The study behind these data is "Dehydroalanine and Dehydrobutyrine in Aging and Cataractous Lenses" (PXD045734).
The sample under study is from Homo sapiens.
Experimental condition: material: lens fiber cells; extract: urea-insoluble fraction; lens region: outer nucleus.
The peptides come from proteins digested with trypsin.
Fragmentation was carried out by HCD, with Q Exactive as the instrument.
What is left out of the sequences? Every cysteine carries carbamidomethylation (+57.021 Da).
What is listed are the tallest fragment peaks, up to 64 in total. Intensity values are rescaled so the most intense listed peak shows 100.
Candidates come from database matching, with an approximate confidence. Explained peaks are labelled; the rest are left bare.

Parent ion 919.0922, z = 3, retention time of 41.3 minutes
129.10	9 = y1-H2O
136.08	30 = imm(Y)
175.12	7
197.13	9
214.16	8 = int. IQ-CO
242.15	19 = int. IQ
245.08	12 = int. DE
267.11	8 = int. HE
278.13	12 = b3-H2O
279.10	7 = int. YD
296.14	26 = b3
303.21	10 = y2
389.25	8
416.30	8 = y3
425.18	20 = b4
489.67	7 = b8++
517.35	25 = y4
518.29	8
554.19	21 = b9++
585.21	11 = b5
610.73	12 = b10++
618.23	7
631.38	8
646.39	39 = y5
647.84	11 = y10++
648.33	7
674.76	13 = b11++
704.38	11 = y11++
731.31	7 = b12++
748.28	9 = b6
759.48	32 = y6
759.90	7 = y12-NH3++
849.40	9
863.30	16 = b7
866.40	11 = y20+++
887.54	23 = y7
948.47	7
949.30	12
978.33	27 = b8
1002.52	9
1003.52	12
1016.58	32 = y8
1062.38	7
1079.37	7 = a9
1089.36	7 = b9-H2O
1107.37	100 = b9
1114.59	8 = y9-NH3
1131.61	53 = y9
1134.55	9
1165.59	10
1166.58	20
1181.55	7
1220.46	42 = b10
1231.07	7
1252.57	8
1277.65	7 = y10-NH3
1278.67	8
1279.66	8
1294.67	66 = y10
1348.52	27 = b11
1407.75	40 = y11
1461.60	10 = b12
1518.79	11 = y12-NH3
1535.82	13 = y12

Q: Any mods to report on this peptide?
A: Yes, the peptide carries deamidation on N14.

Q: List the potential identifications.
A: SAHECYDDEIQLYN[Deamidated]EQIETLRK [firm]